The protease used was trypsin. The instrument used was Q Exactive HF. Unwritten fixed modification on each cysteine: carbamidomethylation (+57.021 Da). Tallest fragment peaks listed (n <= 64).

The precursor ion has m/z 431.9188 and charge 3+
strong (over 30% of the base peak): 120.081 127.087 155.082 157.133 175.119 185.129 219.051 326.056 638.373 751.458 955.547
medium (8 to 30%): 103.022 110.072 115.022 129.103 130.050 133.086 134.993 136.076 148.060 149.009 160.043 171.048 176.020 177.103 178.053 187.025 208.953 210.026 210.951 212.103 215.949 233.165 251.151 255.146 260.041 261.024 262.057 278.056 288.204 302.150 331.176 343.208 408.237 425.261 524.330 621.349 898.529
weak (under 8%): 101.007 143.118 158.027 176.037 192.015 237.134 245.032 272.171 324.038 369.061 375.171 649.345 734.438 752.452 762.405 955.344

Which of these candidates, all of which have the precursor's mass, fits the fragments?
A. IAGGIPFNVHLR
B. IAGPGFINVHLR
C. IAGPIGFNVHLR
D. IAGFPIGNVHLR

The answer is B. Matched b and y ions stand at 6 for A, 9 for B, 7 for C and 6 for D.

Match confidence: 0.99
Fragment annotation:
638.373 y5
751.458 y6
955.547 y8
157.133 a2
120.081 immonium F
175.119 y1
155.082 int. GP
127.087 int. GP-CO
185.129 b2
425.261 y3
898.529 y7
524.330 y4
288.204 y2
212.103 int. GPG
110.072 immonium H
302.150 int. PGF
621.349 y5-NH3
408.237 y3-NH3
251.151 int. HL
734.438 y6-NH3
237.134 int. VH